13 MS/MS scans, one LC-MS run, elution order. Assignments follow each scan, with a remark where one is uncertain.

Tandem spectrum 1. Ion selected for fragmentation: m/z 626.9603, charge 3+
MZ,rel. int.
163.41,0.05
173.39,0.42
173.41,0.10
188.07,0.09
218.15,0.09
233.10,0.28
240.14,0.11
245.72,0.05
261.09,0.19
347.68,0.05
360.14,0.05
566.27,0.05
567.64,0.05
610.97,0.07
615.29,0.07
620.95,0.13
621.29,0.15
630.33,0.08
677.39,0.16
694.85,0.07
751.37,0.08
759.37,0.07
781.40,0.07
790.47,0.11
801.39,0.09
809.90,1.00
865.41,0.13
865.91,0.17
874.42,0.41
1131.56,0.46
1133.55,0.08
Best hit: METEEKPTEEN[Deamidated]LTQAK (tentative); else METEEKPTEENLTQ[Deamidated]AK (tentative)
The site of the modification is ambiguous.
Fragment matches under the best match: 218.15 y2, 233.10 a2, 261.09 b2, 566.27 y10++, 620.95 parent-H2O+++, 621.29 parent-NH3+++, 630.33 y11++, 694.85 y12++, 759.37 y13++, 801.39 y14-NH3++, 809.90 y14++, 865.41 y15-H2O++, 865.91 y15-NH3++, 874.42 y15++, 1131.56 y10

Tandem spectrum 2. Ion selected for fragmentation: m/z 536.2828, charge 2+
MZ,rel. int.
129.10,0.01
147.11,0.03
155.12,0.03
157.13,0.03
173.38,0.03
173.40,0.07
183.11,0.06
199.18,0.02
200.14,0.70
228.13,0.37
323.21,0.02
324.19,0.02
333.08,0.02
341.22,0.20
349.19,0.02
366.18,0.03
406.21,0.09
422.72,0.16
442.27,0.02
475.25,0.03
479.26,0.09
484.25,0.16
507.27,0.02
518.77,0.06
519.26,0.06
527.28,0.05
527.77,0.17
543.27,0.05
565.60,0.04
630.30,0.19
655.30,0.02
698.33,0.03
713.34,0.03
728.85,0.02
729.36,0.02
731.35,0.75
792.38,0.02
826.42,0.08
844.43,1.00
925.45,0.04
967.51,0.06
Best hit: NLLTSHGW[Oxidation]K (fairly confident)
Mass error: +0.1 ppm
Intensity explained: 84%
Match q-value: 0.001
Fragment matches: 129.10 y1-H2O, 147.11 y1, 200.14 a2, 228.13 b2, 323.21 b3-H2O, 324.19 b3-NH3, 341.22 b3, 349.19 y2, 366.18 y6++, 406.21 y3, 422.72 y7++, 442.27 b4, 479.26 y8++, 527.28 parent-H2O++, 527.77 parent-NH3++, 543.27 y4, 630.30 y5, 713.34 y6-H2O, 731.35 y6, 826.42 y7-H2O, 844.43 y7, 925.45 b8

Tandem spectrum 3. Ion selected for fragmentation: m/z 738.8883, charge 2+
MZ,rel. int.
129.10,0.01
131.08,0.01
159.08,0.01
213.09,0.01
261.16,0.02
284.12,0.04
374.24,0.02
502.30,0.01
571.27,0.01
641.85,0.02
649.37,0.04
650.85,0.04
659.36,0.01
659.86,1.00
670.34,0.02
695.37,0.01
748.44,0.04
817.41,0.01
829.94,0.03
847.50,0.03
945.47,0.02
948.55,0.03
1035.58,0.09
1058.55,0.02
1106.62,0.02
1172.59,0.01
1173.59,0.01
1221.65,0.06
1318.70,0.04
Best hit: ASPTGDLVFESVRV (tentative)
Fragment matches: 131.08 a2, 159.08 b2, 650.85 y12-H2O++, 659.86 y12++, 948.55 y8, 1221.65 y11, 1318.70 y12

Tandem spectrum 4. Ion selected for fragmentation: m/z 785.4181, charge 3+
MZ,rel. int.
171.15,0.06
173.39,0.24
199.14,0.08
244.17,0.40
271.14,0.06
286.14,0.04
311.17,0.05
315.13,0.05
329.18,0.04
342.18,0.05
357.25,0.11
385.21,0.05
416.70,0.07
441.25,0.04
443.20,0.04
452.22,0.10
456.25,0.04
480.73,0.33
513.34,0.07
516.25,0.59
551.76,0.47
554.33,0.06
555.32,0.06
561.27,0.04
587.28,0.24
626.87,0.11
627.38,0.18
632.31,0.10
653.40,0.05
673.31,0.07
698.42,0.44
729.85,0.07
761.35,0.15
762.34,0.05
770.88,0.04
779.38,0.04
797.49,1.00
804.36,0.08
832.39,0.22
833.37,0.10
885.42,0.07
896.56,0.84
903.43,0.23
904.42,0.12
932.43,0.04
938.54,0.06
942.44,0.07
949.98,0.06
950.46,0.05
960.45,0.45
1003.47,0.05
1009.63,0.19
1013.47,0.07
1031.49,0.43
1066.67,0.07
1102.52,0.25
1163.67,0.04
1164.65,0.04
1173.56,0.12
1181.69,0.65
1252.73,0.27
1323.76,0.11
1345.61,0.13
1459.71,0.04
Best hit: VVGSM[Oxidation]AAEAAGAAAN[Deamidated]GLVVANGVIPK (confident)
Mass error: +0.6 ppm
Intensity explained: 68%
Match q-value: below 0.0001
Fragment matches: 171.15 a2, 199.14 b2, 244.17 y2, 271.14 internal NGV, 286.14 internal N[Deamidated]GL, 315.13 internal AAN[Deamidated]G, 342.18 internal VANG, 357.25 y3, 385.21 internal N[Deamidated]GLV, 513.34 y5, 561.27 b6, 626.87 y13++, 627.38 y6, 632.31 b7, 698.42 y7, 761.35 b8, 797.49 y8, 832.39 b9, 885.42 b10-H2O, 896.56 y9, 903.43 b10, 942.44 b11-H2O, 960.45 b11, 1009.63 y10, 1013.47 b12-H2O, 1031.49 b12, 1066.67 y11, 1102.52 b13, 1173.56 b14, 1181.69 y12, 1252.73 y13, 1323.76 y14, 1345.61 b16

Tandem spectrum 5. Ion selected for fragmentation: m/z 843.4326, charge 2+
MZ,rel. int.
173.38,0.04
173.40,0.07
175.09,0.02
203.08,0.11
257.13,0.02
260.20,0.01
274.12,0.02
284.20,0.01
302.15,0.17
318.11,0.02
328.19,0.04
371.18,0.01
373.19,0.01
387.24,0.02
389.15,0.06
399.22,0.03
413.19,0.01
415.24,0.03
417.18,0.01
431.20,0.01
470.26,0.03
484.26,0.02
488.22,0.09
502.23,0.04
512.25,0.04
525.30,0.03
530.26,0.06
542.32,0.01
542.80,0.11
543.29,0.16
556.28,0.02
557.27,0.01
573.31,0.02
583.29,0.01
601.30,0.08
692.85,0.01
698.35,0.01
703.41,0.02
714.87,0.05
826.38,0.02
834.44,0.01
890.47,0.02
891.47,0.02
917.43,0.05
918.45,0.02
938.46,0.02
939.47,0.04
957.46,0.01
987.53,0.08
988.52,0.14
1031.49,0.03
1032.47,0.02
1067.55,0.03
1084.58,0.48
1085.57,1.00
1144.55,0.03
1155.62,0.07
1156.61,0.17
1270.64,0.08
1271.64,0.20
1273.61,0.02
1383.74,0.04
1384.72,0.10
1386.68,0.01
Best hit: MAVLDAPPGMSVQ[Deamidated]QIK (tentative); else MAVLDAPPGMSVQQ[Deamidated]IK (tentative)
The site of the modification is ambiguous.
Fragment matches under the best match: 175.09 a2, 203.08 b2, 260.20 y2, 284.20 internal AVL, 302.15 b3, 328.19 internal VLD, 387.24 a4, 399.22 internal AVLD, 415.24 b4, 470.26 internal VQ[Deamidated]QI, 512.25 b5-H2O, 530.26 b5, 543.29 y10++, 573.31 a6, 583.29 b6-H2O, 601.30 b6, 692.85 y13++, 698.35 b7, 703.41 y6, 834.44 y7, 891.47 y8, 988.52 y9, 1067.55 y10-H2O, 1085.57 y10, 1156.61 y11, 1271.64 y12, 1384.72 y13

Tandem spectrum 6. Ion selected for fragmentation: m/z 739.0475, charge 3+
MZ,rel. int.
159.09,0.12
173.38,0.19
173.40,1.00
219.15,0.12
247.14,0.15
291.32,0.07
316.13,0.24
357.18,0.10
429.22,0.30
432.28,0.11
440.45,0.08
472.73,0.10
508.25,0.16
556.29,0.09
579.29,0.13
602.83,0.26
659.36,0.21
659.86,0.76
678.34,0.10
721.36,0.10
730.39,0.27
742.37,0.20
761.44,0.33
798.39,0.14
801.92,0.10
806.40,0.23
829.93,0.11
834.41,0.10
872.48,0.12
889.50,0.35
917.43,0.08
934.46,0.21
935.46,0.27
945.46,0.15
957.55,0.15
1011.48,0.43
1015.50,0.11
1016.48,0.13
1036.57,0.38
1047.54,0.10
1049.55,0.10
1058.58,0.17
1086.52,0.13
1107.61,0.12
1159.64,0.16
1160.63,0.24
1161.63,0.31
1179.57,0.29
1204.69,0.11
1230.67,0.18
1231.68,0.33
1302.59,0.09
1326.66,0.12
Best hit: KSYSLYGPDPAFQSEITALK (fairly confident)
Mass error: -0.1 ppm
Intensity explained: 23%
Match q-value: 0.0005
Cleavage: one end was not made by the enzyme
Fragment matches: 432.28 y4, 602.83 y11++, 742.37 b6, 761.44 y7, 889.50 y8, 1011.48 b9, 1036.57 y9, 1107.61 y10, 1179.57 b11

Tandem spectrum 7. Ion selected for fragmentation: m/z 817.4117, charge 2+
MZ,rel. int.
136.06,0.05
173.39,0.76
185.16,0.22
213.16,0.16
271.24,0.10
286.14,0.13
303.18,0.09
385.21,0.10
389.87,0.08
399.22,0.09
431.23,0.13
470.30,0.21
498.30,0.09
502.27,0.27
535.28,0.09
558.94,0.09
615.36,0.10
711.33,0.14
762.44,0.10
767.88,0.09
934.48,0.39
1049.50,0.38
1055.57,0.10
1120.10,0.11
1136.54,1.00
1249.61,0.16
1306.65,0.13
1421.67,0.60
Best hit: VLDGLSDGDFLAQQR (confident)
Mass error: -1.2 ppm
Intensity explained: 72%
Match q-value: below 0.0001
Cleavage: one end was not made by the enzyme
Fragment matches: 185.16 a2, 213.16 b2, 286.14 internal LDG, 303.18 y2, 385.21 b4, 399.22 internal LDGL, 431.23 y3, 502.27 y4, 615.36 y5, 711.33 y13++, 762.44 y6, 767.88 y14++, 934.48 y8, 1049.50 y9, 1136.54 y10, 1249.61 y11, 1306.65 y12, 1421.67 y13

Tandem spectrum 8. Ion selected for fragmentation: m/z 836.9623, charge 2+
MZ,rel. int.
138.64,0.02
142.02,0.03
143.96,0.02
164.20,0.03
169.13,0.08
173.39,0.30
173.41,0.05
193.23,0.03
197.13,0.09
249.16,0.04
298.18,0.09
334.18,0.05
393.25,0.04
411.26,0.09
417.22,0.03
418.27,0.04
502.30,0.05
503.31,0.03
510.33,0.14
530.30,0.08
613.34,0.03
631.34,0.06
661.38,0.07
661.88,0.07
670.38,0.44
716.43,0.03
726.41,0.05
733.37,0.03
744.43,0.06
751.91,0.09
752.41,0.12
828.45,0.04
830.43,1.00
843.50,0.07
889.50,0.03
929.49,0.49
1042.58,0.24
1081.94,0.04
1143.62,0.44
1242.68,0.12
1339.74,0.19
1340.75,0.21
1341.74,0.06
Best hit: LGYPVTIVPGEELASK (confident)
Mass error: +1.0 ppm
Intensity explained: 86%
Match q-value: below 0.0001
Cleavage: one end was not made by the enzyme
Fragment matches: 169.13 internal PV-CO, 197.13 internal PV, 298.18 internal PVT, 334.18 b3, 411.26 internal PVTI, 417.22 internal GYPV, 502.30 a5, 510.33 internal PVTIV, 530.30 b5, 613.34 b6-H2O, 631.34 b6, 661.38 y13-H2O++, 661.88 y13-H2O++ M+1, 670.38 y13++, 716.43 a7, 726.41 b7-H2O, 733.37 y7, 744.43 b7, 751.91 y14++, 752.41 y14++ M+1, 828.45 parent-NH3++, 830.43 y8, 843.50 b8, 929.49 y9, 1042.58 y10, 1143.62 y11, 1242.68 y12, 1339.74 y13, 1340.75 y13 M+1

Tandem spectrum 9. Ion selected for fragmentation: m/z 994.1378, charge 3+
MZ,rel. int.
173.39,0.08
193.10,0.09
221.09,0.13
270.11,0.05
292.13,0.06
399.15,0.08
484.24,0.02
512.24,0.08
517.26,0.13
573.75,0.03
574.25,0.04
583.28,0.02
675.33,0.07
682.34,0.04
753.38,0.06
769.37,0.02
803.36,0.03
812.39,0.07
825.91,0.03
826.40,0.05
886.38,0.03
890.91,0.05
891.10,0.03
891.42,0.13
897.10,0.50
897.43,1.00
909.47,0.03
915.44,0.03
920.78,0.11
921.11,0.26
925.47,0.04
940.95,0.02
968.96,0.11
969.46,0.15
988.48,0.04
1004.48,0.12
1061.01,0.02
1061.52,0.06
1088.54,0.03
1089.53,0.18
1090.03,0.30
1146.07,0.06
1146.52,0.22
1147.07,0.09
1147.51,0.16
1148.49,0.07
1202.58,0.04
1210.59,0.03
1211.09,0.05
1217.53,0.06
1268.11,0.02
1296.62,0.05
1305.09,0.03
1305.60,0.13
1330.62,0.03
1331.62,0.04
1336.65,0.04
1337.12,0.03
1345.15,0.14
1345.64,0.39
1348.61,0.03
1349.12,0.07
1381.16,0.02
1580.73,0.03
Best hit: GYAPGDQ[Deamidated]IGLAGVEASYQNYLHGTPGSEK (confident)
Mass error: +1.0 ppm
Intensity explained: 75%
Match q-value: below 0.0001
Fragment matches: 193.10 a2, 221.09 b2, 270.11 internal PGD, 292.13 b3, 399.15 internal PGDQ[Deamidated], 512.24 internal PGDQ[Deamidated]I, 517.26 y5, 675.33 y7, 803.36 b8, 812.39 y8, 826.40 y15++, 890.91 y16++, 897.10 y26+++, 897.43 y26+++ M+1, 920.78 y27+++, 921.11 y27+++ M+1, 925.47 y9, 968.96 y18++, 969.46 y18++ M+1, 1004.48 y19++, 1061.01 y20++, 1061.52 y20++ M+1, 1088.54 y10, 1089.53 y21++, 1090.03 y21++ M+1, 1146.07 y22++, 1202.58 y11, 1210.59 y23++, 1211.09 y23++ M+1, 1268.11 y24++, 1296.62 y25++, 1330.62 y12, 1331.62 y12 M+1, 1336.65 y26-NH3++, 1345.15 y26++, 1345.64 y26++ M+1, 1580.73 y14

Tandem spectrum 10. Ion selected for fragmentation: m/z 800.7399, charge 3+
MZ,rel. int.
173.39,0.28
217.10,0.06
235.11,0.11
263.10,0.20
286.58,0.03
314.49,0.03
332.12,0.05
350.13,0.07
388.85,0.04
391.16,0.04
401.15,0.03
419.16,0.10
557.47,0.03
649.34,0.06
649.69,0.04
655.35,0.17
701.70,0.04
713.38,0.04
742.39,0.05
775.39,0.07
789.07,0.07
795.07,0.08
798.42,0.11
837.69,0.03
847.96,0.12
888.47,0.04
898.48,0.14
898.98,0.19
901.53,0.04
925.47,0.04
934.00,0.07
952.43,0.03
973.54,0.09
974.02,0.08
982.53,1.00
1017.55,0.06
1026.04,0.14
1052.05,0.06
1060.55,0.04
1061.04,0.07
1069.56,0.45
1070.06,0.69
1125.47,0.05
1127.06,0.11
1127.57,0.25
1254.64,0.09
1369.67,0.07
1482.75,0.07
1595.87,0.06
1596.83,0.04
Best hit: FDSSPATVILDHTQLQ[Deamidated]QLTER (tentative); else FDSSPATVILDHTQLQQ[Deamidated]LTER (tentative)
The site of the modification is ambiguous.
Fragment matches under the best match: 235.11 a2, 263.10 b2, 332.12 b3-H2O, 350.13 b3, 419.16 b4-H2O, 713.38 y19+++, 775.39 y6, 798.42 y13++, 847.96 y14++, 888.47 y7, 898.48 y15++, 898.98 y15++ M+1, 934.00 y16++, 974.02 y17-NH3++, 982.53 y17++, 1026.04 y18++, 1060.55 y19-H2O++, 1061.04 y19-NH3++, 1069.56 y19++, 1070.06 y19++ M+1, 1127.06 y20++, 1127.57 y20++ M+1, 1254.64 y10, 1369.67 y11, 1482.75 y12

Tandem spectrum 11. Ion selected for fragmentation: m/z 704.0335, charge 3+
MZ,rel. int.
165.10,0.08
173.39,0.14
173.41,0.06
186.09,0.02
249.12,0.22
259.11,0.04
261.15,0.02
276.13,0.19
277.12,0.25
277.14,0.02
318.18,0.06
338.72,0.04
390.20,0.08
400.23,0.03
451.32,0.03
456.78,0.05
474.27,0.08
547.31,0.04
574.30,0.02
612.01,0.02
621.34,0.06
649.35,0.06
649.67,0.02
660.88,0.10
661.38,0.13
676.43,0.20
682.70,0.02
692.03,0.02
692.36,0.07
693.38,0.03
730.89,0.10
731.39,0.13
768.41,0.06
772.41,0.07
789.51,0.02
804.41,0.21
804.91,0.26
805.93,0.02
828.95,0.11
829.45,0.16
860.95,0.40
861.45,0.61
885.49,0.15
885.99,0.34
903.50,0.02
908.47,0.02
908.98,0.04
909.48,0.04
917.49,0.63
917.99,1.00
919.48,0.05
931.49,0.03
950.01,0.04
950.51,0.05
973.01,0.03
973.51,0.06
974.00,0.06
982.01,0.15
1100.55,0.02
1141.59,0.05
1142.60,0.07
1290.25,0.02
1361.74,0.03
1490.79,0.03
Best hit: FQ[Deamidated]ILM[Oxidation]YRPLYFFGVGNK (fairly confident)
Mass error: +1.4 ppm
Intensity explained: 71%
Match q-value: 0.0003
Fragment matches: 249.12 a2, 259.11 b2-H2O, 261.15 y2, 277.12 b2, 318.18 y3, 390.20 b3, 474.27 y5, 621.34 y6, 649.35 y11++, 682.70 parent-CH4SO+++, 730.89 y12++, 731.39 y12++ M+1, 768.41 y7, 772.41 y13-CH4SO++, 804.41 y13++, 804.91 y13++ M+1, 828.95 y14-CH4SO++, 829.45 y14-CH4SO++ M+1, 860.95 y14++, 861.45 y14++ M+1, 885.49 y15-CH4SO++, 908.98 y15-NH3++, 909.48 y15-NH3++ M+1, 917.49 y15++, 917.99 y15++ M+1, 950.01 y16-CH4SO++, 950.51 y16-CH4SO++ M+1, 982.01 y16++, 1141.59 y10

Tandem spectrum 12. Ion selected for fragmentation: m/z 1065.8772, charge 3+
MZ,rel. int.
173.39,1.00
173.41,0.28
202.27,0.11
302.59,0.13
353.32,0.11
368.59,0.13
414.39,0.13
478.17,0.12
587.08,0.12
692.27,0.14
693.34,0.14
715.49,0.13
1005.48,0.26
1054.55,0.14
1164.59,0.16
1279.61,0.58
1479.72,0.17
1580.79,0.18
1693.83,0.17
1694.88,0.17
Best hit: LQGASHDPQAPVTTVLTTVDDFESEVLVAR (tentative)
Fragment matches: 693.34 b14-H2O++, 1005.48 b10, 1164.59 y10, 1279.61 y11, 1479.72 y13, 1580.79 y14, 1693.83 y15

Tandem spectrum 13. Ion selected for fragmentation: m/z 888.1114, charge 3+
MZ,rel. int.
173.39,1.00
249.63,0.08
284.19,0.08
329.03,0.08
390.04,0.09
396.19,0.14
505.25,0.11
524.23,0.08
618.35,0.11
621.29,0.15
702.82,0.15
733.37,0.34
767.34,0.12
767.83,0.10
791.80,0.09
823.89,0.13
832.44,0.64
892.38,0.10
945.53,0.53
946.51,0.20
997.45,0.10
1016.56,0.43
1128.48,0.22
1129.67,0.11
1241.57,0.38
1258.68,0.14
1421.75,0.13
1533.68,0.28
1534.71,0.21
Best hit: EAGGVLDPEEMIYELAIVDLTDAAK (fairly confident)
Mass error: +1.1 ppm
Intensity explained: 56%
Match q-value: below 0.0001
Cleavage: one end was not made by the enzyme
Fragment matches: 396.19 b5-H2O, 505.25 y5, 618.35 y6, 733.37 y7, 832.44 y8, 945.53 y9, 997.45 b10, 1016.56 y10, 1128.48 b11, 1241.57 b12, 1258.68 y12, 1421.75 y13, 1533.68 b14

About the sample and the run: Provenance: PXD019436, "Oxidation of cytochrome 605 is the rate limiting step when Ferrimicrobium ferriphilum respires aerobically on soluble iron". The sample was obtained from Ferrimicrobium acidiphilum DSM 19497. Sample conditions: run type: fraction series; strain: DSM 19497; material: cells; fraction: basic reverse phase fraction 10. Peptides were produced with trypsin as the protease. The measurements used Orbitrap Fusion as the mass spectrometer and HCD for fragmentation.